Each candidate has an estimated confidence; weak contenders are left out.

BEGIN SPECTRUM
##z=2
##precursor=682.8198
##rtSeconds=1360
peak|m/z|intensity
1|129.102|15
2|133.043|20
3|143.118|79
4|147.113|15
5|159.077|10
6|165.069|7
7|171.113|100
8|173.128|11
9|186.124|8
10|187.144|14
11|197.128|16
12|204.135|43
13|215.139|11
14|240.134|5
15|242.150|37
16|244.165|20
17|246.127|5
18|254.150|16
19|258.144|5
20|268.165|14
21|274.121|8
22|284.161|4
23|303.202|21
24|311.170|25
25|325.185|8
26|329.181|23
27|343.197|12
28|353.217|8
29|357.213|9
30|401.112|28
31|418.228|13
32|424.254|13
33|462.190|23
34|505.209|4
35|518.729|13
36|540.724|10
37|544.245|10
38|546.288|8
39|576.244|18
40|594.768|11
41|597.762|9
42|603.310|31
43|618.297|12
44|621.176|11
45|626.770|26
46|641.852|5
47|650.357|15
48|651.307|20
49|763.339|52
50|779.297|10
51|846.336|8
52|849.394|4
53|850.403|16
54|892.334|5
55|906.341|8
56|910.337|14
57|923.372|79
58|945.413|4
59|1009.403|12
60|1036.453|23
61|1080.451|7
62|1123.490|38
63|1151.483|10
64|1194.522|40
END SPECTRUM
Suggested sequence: AVASLC(+57.02)C(+57.02)GGADVGK
How sure: 0.99
Monoisotopic mass: 1363.6224 Da; Mass error: +1.9 ppm; Explained intensity: 65%; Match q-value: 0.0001; Residues whose order the peaks leave open: A1-V2, G9-A10
Peak annotations:
129.10,y_1-H2O
133.04,imm(C(cam))
143.12,a_2
147.11,y_1
159.08,internal AS
171.11,b_2
186.12,y_2-H2O
204.14,y_2
240.13,internal VAS-H2O
242.15,b_3
246.13,internal LC(+57.02)-CO
258.14,internal VAS
274.12,internal LC(+57.02)
303.20,y_3
311.17,b_4-H2O
329.18,b_4
418.23,y_4
424.25,b_5-H2O
462.19,y_9++
518.73,y_10++
546.29,y_6
597.76,y_12++
603.31,y_7
763.34,y_8
906.34,y_9-NH3
923.37,y_9
1036.45,y_10
1123.49,y_11
1194.52,y_12

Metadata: Species of origin: Psylliodes chrysocephalus. Conditions of this sample: material: whole body, adult females (pool of 4). Digestion enzyme: trypsin. Fragmentation by HCD; spectra measured on Q Exactive.